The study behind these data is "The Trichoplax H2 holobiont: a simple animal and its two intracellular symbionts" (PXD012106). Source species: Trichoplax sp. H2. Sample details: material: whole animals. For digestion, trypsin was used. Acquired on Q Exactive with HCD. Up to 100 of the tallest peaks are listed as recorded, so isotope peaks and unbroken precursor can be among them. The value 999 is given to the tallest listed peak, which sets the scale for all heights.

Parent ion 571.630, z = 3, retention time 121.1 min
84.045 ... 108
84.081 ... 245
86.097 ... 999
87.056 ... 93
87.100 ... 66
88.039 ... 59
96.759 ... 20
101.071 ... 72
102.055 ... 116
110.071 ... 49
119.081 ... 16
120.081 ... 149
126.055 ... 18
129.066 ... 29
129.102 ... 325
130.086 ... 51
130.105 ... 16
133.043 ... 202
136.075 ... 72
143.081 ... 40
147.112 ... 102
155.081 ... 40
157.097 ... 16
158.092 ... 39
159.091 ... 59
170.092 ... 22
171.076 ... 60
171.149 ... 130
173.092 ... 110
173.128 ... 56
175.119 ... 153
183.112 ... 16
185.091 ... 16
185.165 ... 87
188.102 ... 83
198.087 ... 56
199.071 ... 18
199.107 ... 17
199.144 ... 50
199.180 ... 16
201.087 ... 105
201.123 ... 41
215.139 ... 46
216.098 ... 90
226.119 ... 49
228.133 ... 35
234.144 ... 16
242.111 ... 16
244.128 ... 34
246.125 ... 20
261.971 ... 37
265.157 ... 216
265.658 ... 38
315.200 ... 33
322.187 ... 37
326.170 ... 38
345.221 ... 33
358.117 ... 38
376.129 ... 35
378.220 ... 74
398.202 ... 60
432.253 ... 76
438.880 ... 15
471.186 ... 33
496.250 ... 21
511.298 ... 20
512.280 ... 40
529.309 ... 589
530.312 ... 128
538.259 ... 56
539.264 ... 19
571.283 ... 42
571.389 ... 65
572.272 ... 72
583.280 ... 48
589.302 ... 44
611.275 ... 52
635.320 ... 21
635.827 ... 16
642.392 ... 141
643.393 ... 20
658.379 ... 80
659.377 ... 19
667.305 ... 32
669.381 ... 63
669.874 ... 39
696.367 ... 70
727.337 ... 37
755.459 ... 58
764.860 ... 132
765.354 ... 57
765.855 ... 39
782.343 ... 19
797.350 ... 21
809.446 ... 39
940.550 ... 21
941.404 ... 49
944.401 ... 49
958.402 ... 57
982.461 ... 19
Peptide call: NTC[+57.0215]PGDKNALIPSGIR (prob. 99%)
Modified residues: carbamidomethylation on C3; Calculated monoisotopic mass: 1711.8676 Da; From protein: Serine hydroxymethyltransferase (TRIADDRAFT_20682, B3RMG8); Location: 375-390; Residues the ladder does not order: N1-T2, P4-K7, N8-A9, G14-I15
Peaks accounted for: 84.08 -> immonium K-NH3 | 86.10 -> immonium L/I | 87.06 -> a1 | 87.10 -> immonium L/I+i | 88.04 -> immonium D | 133.04 -> immonium C(cam) | 155.08 -> int. PG | 157.10 -> int. PS-CO | 158.09 -> y1-NH3 | 175.12 -> y1 | 185.09 -> int. PS | 188.10 -> a2 | 198.09 -> b2-H2O | 199.07 -> b2-NH3 | 216.10 -> b2 | 242.11 -> int. PSG | 244.13 -> int. DK | 265.16 -> y5(2+) | 265.66 -> y5(2+)+i | 345.22 -> y3 | 358.12 -> b3-H2O | 376.13 -> b3 | 398.20 -> int. PGDK | 432.25 -> y4 | 471.19 -> b9-NH3(2+) | 511.30 -> y5-H2O | 512.28 -> y5-NH3 | 529.31 -> y5 | 530.31 -> y5+i | 583.28 -> int. PGDKNA | 642.39 -> y6 | 643.39 -> y6+i | 669.38 -> y13(2+) | 940.55 -> y9 | 958.40 -> b9